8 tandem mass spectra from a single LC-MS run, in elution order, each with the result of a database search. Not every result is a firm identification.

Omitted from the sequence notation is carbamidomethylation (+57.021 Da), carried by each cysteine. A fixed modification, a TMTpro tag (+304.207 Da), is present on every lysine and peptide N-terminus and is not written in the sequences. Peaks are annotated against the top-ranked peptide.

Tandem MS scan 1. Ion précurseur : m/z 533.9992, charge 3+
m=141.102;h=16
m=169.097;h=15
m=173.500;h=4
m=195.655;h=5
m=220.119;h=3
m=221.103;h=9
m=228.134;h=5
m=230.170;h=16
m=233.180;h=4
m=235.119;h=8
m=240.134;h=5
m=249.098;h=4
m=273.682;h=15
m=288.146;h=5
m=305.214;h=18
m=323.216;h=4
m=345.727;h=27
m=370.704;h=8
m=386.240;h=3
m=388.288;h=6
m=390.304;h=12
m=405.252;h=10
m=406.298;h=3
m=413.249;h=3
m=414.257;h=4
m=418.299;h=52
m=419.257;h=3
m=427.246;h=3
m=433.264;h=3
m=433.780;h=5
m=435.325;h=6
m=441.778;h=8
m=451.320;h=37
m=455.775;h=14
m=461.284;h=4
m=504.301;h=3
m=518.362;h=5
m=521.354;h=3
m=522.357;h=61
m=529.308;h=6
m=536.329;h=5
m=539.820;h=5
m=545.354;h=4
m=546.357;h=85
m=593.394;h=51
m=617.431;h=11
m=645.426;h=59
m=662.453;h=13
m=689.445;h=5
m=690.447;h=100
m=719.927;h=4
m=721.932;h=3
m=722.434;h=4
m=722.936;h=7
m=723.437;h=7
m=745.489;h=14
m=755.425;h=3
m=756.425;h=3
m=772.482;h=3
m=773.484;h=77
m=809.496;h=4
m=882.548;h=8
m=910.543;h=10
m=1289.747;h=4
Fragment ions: {"451.320": "y1 +K", "522.357": "y2 +A", "593.394": "y3 +A", "690.447": "y4 +P", "345.727": "y4^2", "414.257": "y5^2 +H", "418.299": "b1 +I", "546.357": "b2 +Q", "645.426": "b3 +V", "773.484": "b4 +Q", "910.543": "b5 +H", "455.775": "b5^2", "504.301": "b6^2 +P", "539.820": "b7^2 +A", "390.304": "a1", "518.362": "a2", "617.431": "a3", "745.489": "a4", "882.548": "a5", "141.102": "internal-PA-CO", "169.097": "internal-PA", "228.134": "internal-QV", "235.119": "internal-HP", "240.134": "internal-PAA", "305.214": "tag ion"}
Possible identities:
1. IQVQHPAAK | 0.99
PTMs: only the fixed ones
Precursor error: +0.3 ppm
Cleavages seen: 8 of 8

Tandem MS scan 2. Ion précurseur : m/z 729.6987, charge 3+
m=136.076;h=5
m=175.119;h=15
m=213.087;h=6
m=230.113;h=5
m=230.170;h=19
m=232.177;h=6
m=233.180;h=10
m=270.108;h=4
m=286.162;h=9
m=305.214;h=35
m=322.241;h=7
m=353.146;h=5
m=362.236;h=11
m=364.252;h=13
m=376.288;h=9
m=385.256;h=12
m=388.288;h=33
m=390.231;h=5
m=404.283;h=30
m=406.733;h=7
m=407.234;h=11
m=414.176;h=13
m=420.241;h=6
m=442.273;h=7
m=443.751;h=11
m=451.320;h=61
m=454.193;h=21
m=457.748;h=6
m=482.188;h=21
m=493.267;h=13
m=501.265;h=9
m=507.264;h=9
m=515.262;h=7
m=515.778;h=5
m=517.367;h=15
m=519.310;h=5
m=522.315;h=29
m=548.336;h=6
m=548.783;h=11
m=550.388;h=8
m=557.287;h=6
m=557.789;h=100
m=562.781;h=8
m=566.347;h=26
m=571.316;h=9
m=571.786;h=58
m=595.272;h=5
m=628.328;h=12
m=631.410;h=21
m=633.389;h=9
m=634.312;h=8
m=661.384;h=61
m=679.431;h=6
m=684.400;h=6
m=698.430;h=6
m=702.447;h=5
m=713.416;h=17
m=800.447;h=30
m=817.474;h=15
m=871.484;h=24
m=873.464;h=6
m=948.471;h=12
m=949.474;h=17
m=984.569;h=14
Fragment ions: {"175.119": "y1 +R", "385.256": "y3 +PL", "522.315": "y4 +H", "595.272": "y15^3", "404.283": "b1 +V", "517.367": "b2 +L", "631.410": "b3 +N", "702.447": "b4 +A", "817.474": "b5 +D", "948.471": "y8-CH4SO", "800.447": "b5-NH3", "376.288": "a1", "305.214": "tag ion"}
Possible identities:
1. VLNADTQEPM[Oxidation]MDHPLR | 0.55
2. VLNADTQEPMM[Oxidation]DHPLR | 0.40

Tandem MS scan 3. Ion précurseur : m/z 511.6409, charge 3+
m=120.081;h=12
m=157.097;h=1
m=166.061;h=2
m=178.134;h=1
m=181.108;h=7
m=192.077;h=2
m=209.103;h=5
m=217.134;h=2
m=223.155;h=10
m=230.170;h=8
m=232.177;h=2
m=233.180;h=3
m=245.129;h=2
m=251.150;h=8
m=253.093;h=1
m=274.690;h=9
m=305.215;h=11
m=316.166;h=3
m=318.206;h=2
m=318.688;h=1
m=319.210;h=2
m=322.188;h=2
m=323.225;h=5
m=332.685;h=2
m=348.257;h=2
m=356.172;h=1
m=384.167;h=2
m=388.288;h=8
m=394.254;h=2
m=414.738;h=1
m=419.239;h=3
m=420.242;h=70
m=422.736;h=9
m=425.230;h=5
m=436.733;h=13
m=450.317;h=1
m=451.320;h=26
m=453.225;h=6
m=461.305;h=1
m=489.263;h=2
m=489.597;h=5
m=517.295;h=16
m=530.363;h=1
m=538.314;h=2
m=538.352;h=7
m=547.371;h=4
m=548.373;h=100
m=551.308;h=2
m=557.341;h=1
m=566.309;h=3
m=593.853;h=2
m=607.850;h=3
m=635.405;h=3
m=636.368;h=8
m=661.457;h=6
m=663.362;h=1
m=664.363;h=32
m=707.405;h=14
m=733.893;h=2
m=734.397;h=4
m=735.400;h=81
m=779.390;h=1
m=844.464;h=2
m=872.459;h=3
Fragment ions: {"451.320": "y1 +K", "548.373": "y2 +P", "274.690": "y2^2", "661.457": "y3 +L", "557.341": "y7^2", "420.242": "b1 +D", "517.295": "b2 +P", "664.363": "b3 +F", "735.400": "b4 +A", "872.459": "b5 +H", "436.733": "b5^2", "530.363": "y2-H2O", "636.368": "a3", "707.405": "a4", "844.464": "a5", "181.108": "internal-AH-CO", "209.103": "internal-AH", "217.134": "internal-PF-CO", "223.155": "internal-HL-CO", "245.129": "internal-PF", "251.150": "internal-HL", "316.166": "internal-PFA", "322.188": "internal-AHL", "356.172": "internal-FAH", "419.239": "internal-AHLP", "453.225": "internal-PFAH", "566.309": "internal-PFAHL", "663.362": "internal-PFAHLP", "120.081": "imm(F)", "305.215": "tag ion"}
Possible identities:
1. DPFAHLPK | 0.99
PTMs: only the fixed ones
Precursor error: +0.0 ppm
Cleavages seen: 7 of 7

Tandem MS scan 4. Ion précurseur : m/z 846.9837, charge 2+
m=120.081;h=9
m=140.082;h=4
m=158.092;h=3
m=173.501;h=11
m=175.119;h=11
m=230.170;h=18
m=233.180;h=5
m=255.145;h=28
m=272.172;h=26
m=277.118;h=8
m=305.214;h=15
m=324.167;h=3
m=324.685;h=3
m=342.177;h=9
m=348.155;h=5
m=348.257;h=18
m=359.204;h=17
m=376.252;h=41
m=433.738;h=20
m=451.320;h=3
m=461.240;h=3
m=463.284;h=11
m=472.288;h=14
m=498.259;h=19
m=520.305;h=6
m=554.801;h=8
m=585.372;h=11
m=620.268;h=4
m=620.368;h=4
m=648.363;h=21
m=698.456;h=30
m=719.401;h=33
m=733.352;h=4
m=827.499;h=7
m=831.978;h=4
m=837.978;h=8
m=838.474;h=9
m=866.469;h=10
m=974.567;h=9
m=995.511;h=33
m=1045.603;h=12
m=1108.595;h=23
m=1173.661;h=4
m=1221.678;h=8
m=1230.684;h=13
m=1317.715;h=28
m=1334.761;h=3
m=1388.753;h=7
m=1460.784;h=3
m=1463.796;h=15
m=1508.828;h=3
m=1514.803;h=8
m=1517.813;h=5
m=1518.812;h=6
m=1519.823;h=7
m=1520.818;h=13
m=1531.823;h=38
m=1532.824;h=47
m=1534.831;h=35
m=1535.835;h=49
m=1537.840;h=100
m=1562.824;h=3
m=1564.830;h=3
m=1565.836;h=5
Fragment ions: {"175.119": "y1 +R", "272.172": "y2 +P", "359.204": "y3 +S", "472.288": "y4 +L", "585.372": "y5 +I", "698.456": "y6 +L", "827.499": "y7 +E", "974.567": "y8 +F", "1045.603": "y9 +A", "1173.661": "y10 +Q", "1230.684": "y11 +G", "1317.715": "y12 +S", "376.252": "b1 +A", "463.284": "b2 +S", "520.305": "b3 +G", "648.363": "b4 +Q", "719.401": "b5 +A", "866.469": "b6 +F", "995.511": "b7 +E", "1108.595": "b8 +L", "1221.678": "b9 +I", "1334.761": "b10 +L", "158.092": "y1-NH3", "255.145": "y2-NH3", "342.177": "y3-NH3", "348.257": "a1", "620.368": "a4", "837.978": "prec-H2O^2", "838.474": "prec-NH3^2", "277.118": "internal-FE", "348.155": "internal-AFE", "461.240": "internal-AFEL", "120.081": "imm(F)", "305.214": "tag ion"}
Possible identities:
1. ASGQAFELILSPR | 0.99
PTMs: only the fixed ones
Precursor error: -0.2 ppm
Cleavages seen: 12 of 12

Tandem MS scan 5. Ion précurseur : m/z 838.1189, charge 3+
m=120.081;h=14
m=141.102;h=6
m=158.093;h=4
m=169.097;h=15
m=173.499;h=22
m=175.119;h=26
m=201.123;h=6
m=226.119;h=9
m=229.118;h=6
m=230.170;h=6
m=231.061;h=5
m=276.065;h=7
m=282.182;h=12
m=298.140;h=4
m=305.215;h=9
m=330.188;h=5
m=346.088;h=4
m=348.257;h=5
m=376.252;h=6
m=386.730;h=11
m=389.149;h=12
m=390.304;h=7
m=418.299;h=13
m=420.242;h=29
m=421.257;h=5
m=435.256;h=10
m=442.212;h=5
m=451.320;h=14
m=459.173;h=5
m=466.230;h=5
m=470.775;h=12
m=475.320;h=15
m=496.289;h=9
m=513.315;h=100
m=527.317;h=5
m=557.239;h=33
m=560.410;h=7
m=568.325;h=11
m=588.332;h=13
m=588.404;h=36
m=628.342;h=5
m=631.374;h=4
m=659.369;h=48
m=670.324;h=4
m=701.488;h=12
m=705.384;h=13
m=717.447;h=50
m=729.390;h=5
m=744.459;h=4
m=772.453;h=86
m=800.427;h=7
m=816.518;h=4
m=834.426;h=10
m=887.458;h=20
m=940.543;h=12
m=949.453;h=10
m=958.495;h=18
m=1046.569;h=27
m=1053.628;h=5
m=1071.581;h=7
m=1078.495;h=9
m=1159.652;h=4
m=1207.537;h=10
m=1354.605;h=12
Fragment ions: {"175.119": "y1 +R", "513.315": "y4 +PQI", "628.342": "y5 +D", "729.390": "y6 +T", "800.427": "y7 +A", "887.458": "y8 +S", "958.495": "y9 +A", "1071.581": "y10 +L", "420.242": "b1 +D", "588.332": "b3 +PA", "659.369": "b4 +A", "772.453": "b5 +L", "940.543": "b7 +PA", "1053.628": "b8 +L", "158.093": "y1-NH3", "496.289": "y4-NH3", "631.374": "a4", "744.459": "a5", "141.102": "internal-PA-CO", "169.097": "internal-PA", "201.123": "internal-DL-CO", "226.119": "internal-PQ", "229.118": "internal-DL", "276.065": "internal-CD", "282.182": "internal-ALP", "389.149": "internal-LCD", "442.212": "internal-PALC", "557.239": "internal-PALCD", "670.324": "internal-PALCDL", "305.215": "tag ion"}
Possible identities:
1. DPAALPALCDLLASATDPQIR | 0.99
PTMs: only the fixed ones
Precursor error: +0.8 ppm
Cleavages seen: 14 of 20

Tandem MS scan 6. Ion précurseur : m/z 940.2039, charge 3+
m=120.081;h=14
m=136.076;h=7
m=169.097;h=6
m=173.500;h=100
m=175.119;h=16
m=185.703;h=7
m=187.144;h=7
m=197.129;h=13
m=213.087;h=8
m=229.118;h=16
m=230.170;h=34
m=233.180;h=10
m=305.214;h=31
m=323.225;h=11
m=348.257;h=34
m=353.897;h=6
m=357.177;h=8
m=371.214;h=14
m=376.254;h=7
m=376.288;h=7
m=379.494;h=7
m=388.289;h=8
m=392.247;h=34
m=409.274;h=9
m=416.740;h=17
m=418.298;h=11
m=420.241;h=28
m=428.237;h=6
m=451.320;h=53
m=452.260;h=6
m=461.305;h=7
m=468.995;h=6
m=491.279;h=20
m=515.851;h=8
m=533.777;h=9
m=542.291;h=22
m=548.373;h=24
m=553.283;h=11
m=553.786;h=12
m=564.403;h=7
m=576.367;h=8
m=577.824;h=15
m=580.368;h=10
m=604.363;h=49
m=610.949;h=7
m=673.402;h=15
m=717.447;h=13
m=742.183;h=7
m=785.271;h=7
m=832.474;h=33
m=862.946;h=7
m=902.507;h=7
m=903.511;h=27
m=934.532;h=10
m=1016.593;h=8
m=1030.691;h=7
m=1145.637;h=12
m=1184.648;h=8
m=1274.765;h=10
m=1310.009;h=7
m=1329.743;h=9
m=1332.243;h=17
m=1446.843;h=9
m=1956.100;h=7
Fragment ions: {"451.320": "y1 +K", "1030.691": "y3 +FK", "515.851": "y3^2", "580.368": "y4^2 +E", "1274.765": "y5 +D", "673.402": "y6^2 +A", "1446.843": "y7 +T", "420.241": "b1 +D", "491.279": "b2 +A", "604.363": "b3 +I", "717.447": "b4 +L", "832.474": "b5 +D", "903.511": "b6 +A", "1016.593": "b7 +L", "1145.637": "b8 +E", "1184.648": "b16^2", "392.247": "a1", "576.367": "a3", "934.532": "prec-NH3^3", "357.177": "internal-LEN", "120.081": "imm(F)", "305.214": "tag ion"}
Possible identities:
1. DAILDALENLTADEFKK | 0.99
PTMs: only the fixed ones
Precursor error: -1.7 ppm
Cleavages seen: 14 of 16

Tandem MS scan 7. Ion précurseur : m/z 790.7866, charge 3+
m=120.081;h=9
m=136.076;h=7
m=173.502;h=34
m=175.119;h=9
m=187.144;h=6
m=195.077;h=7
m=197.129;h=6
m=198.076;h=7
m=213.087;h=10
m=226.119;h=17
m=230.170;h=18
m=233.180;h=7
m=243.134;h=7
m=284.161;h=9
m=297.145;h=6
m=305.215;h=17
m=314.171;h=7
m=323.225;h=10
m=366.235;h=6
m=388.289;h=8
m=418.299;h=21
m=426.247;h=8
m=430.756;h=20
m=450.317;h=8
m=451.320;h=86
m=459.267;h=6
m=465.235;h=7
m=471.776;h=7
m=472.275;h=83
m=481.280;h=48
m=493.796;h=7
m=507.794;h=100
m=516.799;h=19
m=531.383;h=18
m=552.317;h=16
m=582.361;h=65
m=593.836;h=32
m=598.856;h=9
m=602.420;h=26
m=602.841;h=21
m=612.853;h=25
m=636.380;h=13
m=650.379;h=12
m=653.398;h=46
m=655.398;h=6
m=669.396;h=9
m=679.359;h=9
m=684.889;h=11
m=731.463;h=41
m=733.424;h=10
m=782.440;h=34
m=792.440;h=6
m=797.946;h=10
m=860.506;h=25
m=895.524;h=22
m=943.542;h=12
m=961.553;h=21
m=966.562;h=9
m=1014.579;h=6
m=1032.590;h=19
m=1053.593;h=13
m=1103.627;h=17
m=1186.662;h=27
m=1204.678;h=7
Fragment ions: {"451.320": "y1 +K", "582.361": "y2 +M", "653.398": "y3 +A", "782.440": "y4 +E", "895.524": "y5 +I", "966.562": "y6 +A", "1053.593": "y7 +S", "418.299": "b1 +L", "531.383": "b2 +L", "602.420": "b3 +A", "731.463": "b4 +E", "860.506": "b5 +E", "961.553": "b6 +T", "1032.590": "b7 +A", "1103.627": "b8 +A", "1204.678": "b9 +T", "943.542": "b6-H2O", "1014.579": "b7-H2O", "1186.662": "b9-H2O", "243.134": "internal-IE", "314.171": "internal-LAE", "305.215": "tag ion"}
Possible identities:
1. LLAEETAATISAIEAMK | 0.99
PTMs: only the fixed ones
Precursor error: +0.3 ppm
Cleavages seen: 16 of 16

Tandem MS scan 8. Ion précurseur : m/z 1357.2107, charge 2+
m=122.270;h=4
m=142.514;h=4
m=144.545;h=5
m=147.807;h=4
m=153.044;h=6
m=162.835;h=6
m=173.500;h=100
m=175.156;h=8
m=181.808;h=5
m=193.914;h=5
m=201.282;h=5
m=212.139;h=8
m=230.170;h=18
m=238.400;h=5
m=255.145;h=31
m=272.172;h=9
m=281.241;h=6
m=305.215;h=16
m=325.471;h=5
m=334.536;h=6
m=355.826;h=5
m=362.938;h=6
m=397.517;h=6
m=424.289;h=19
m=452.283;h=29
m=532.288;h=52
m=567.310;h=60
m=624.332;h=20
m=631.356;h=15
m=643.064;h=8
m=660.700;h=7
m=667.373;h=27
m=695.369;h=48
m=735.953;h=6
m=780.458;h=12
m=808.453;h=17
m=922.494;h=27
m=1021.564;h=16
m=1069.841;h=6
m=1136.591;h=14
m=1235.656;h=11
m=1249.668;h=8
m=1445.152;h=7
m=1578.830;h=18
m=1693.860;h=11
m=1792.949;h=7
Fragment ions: {"272.172": "y2 +PR", "532.288": "y4 +PY", "631.356": "y5 +V", "452.283": "b1 +F", "567.310": "b2 +D", "624.332": "b3 +G", "695.369": "b4 +A", "808.453": "b5 +L", "922.494": "b6 +N", "1021.564": "b7 +V", "1136.591": "b8 +D", "1249.668": "b9 +L", "255.145": "y2-NH3", "424.289": "a1", "667.373": "a4", "780.458": "a5", "305.215": "tag ion"}
Possible identities:
1. FDGALNVDLTEFQTNLVPYPR | 0.99
PTMs: only the fixed ones
Precursor error: -0.6 ppm
Cleavages seen: 12 of 20

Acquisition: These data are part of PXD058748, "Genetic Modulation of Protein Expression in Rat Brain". Species: Rattus norvegicus. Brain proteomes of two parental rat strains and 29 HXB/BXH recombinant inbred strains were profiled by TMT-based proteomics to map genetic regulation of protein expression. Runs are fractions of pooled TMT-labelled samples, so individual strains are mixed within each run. Experimental condition: material: whole brain. Proteolysis was carried out with trypsin. Peptides were fragmented with HCD and the spectra were recorded on Orbitrap Fusion.